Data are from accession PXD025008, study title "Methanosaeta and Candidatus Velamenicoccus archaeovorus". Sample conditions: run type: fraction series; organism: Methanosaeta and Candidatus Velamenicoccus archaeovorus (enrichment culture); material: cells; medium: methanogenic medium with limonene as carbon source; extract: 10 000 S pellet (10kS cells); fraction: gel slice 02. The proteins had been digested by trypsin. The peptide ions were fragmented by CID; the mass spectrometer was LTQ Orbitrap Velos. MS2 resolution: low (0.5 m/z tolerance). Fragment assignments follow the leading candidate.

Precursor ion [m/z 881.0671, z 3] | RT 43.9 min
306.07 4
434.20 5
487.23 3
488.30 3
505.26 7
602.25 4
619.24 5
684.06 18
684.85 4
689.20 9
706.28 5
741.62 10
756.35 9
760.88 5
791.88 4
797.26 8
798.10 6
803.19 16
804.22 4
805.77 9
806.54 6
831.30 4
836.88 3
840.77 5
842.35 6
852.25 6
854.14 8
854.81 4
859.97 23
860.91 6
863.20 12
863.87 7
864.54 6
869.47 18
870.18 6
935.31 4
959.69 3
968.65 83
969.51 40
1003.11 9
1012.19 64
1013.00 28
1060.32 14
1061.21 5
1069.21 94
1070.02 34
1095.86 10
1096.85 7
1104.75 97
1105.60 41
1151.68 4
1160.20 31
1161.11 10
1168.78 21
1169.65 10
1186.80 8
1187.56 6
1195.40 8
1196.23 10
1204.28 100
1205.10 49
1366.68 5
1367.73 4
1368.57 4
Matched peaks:
* 1366.68 = y11
* 684.06 = y11++
* 741.62 = y12++ +D
* 805.77 = y13++ +E
* 863.20 = y14++ +D
* 968.65 = y16++ +PL
* 1012.19 = y17++ +S
* 1069.21 = y18++ +N
* 1104.75 = y19++ +A
* 1168.78 = y20++ +Q
* 1204.28 = y21++ +A
* 306.07 = b3 +SM[Oxidation]A
* 434.20 = b4 +Q
* 505.26 = b5 +A
* 619.24 = b6 +N
* 706.28 = b7 +S
* 1003.11 = y17-H2O++
* 487.23 = b5-H2O
* 602.25 = b6-NH3
* 689.20 = b7-NH3
* 803.19 = b8 or y21+++
* 1060.32 = y18-H2O++ or y18-NH3++
* 1095.86 = y19-H2O++ or y19-NH3++
* 1195.40 = y21-H2O++ or y21-NH3++
* 1367.73 = y11 iso1
Leading candidate: SM[Oxidation]AQANSPLDEDGTFQEKDVIC[Propionamide]R - almost certain
PTMs: oxidation on M2 and propionamide on C22
Molecular formula: C108H173N31O42S2
Theoretical neutral mass: 2640.1796 Da
Share of listed intensity explained: 58%
Bond coverage: 10 of 22
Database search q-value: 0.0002